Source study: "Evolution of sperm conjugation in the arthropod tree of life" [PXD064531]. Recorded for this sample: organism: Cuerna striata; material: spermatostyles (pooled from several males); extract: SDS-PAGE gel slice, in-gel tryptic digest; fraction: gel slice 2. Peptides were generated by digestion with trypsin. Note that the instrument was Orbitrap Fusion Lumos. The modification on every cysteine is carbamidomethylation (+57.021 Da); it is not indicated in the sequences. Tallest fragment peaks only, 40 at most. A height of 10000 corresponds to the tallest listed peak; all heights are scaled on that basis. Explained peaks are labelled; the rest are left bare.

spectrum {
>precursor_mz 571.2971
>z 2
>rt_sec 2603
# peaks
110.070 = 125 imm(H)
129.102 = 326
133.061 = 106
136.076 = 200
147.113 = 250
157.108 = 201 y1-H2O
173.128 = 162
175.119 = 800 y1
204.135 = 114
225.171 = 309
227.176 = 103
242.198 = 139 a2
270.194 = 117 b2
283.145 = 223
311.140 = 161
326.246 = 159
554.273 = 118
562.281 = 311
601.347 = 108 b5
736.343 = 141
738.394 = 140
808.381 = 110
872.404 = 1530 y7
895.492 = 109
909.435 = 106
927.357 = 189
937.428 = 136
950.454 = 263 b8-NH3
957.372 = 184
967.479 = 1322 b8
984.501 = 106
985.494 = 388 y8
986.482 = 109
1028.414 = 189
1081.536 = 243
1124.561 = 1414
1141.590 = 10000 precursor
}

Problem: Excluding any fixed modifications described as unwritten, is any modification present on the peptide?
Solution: No modifications to list.

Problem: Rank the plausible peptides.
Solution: RIPFSHNDR
Confidence: 0.99

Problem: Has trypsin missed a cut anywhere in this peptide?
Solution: It contains 1, located after R1.